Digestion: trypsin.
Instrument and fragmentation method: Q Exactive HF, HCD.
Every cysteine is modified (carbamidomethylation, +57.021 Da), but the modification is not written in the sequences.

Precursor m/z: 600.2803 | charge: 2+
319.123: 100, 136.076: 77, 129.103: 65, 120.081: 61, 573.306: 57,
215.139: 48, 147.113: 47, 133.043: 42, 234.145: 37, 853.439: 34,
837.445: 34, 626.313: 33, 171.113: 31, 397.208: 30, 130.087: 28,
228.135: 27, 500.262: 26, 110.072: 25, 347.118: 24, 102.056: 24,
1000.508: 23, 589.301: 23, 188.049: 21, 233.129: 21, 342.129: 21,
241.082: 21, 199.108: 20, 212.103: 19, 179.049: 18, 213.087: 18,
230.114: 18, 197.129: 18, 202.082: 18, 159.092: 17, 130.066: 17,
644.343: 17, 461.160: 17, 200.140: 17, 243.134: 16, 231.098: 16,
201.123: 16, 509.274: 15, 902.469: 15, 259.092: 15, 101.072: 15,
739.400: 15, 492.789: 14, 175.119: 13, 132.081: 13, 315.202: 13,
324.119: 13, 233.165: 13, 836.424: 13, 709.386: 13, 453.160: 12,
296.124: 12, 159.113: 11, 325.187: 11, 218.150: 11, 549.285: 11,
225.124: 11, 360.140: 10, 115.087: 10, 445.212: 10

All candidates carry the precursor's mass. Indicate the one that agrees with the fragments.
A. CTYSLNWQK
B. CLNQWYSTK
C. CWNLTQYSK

Answer: C
Count of matched b and y ions: 1 for A, 1 for B and 8 for C.

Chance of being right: 99%
Fragment matches:
| m/z | ion |
|---|---|
| 101.07 | imm(Q) |
| 129.10 | y1-H2O |
| 130.09 | y1-NH3 |
| 133.04 | a1 |
| 136.08 | imm(Y) |
| 147.11 | y1 |
| 159.09 | imm(W) |
| 234.15 | y2 |
| 319.12 | a2 |
| 347.12 | b2 |
| 397.21 | y3 |
| 461.16 | b3 |
| 626.31 | y5 |
| 739.40 | y6 |
| 853.44 | y7 |